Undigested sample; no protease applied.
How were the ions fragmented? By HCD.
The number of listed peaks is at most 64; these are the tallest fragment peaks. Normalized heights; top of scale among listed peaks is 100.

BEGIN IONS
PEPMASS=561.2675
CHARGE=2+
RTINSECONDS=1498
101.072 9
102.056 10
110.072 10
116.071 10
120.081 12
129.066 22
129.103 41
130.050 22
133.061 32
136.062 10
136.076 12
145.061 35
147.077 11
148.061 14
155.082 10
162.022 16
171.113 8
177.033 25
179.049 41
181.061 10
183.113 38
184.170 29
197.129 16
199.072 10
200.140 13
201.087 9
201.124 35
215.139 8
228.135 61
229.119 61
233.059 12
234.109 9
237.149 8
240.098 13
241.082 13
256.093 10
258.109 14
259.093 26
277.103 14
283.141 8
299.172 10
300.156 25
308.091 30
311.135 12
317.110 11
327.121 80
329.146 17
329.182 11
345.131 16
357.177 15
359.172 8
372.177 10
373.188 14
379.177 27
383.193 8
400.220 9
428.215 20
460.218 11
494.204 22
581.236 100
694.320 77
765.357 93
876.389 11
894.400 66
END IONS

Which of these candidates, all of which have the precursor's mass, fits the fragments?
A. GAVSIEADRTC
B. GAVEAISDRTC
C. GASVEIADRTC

Answer B: GAVEAISDRTC.

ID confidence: 99%
Peak labels:
y5	581.24
y7	765.36
y6	694.32
y8	894.40
b3	228.14
y3	379.18
int. AVE	300.16
b2	129.07
y4	494.20
b5	428.22
b4	357.18
a3	200.14
a4	329.18
int. SDRT	460.22
y8-H2O	876.39
imm E	102.06
a5	400.22
a2	101.07